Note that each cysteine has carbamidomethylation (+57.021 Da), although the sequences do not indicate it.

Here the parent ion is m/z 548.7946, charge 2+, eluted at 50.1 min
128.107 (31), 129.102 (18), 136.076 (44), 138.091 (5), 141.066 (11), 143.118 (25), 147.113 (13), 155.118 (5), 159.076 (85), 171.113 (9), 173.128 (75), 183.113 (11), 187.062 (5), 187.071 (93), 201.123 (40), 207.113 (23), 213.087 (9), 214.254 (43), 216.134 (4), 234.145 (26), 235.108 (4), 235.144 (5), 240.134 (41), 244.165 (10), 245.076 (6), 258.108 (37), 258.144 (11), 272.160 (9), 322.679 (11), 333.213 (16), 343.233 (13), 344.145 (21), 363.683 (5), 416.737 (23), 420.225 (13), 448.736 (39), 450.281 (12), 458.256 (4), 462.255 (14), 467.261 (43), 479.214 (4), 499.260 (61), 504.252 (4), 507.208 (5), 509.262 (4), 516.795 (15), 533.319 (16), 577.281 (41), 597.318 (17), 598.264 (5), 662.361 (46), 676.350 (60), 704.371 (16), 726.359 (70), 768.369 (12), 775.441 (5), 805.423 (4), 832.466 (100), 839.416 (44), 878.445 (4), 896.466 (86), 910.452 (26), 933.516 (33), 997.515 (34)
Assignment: VTGIEM[Oxidation]FRK
Confidence in the match: confident, 99%
Modifications: oxidation on M6
Molecular formula: C48H81N13O14S
Theoretical neutral mass: 1095.5747 Da
Mass error: -0.0 ppm
Matched intensity: 52%
Backbone bonds with an ion: 7 of 8
Protein match: Elongation factor Tu (tuf, B9L7I8)
Residues: 261-269
Residues whose order the peaks leave open: F7-R8
Fragment assignments: [(147.113, "y1"), (450.281, "y3"), (597.318, "y4"), (726.359, "y5"), (363.683, "y5++"), (420.225, "y6++"), (896.466, "y7"), (448.736, "y7++"), (997.515, "y8"), (499.260, "y8++"), (201.123, "b2"), (258.144, "b3"), (129.102, "y1-H2O"), (533.319, "y4-CH4SO"), (662.361, "y5-CH4SO"), (775.441, "y6-CH4SO"), (832.466, "y7-CH4SO"), (416.737, "y7-CH4SO++"), (933.516, "y8-CH4SO"), (467.261, "y8-CH4SO++"), (183.113, "b2-H2O"), (240.134, "b3-H2O"), (173.128, "a2"), (516.795, "precursor-CH4SO++"), (272.160, "int. TGI")]
Probable second peptide in the scan: DAAYVDEVSK (2+, m/z 548.76): b2 187.071, y2 234.145, b3 258.108, y3 333.213, y4 462.255, y5 577.281, y6 676.350, y7 839.416, y8 910.452

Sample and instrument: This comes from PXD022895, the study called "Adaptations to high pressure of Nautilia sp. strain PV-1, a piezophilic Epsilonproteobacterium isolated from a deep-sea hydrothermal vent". Taxon: Nautilia sp. PV-1. The sample: strain: PV-1; material: cells; genome: NZ_CP026530. The proteins underwent trypsin digestion. Instrument | Q Exactive HF.